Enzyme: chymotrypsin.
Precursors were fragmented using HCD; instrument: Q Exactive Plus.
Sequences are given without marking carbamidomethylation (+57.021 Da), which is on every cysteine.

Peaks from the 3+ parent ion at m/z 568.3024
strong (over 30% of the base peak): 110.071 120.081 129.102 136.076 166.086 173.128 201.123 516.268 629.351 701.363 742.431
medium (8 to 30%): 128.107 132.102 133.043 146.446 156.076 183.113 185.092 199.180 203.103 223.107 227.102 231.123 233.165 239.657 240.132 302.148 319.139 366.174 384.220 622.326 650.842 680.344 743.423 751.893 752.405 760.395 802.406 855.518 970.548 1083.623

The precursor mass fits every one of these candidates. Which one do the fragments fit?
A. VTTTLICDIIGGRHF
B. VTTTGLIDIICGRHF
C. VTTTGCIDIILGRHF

(C)
In terms of matched b and y ions, the counts are 7 for A, 8 for B and 13 for C.

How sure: 99%
Assignments: 166.086 y1, 516.268 y4, 629.351 y5, 742.431 y6, 855.518 y7, 970.548 y8, 1083.623 y9, 622.326 y10 2+, 650.842 y11 2+, 701.363 y12 2+, 751.893 y13 2+, 802.406 y14 2+, 201.123 b2, 183.113 b2-H2O, 760.395 b14-H2O 2+, 173.128 a2, 185.092 TT-H2O internal, 203.103 TT internal, 110.071 immonium H, 120.081 immonium F, 133.043 immonium C(cam)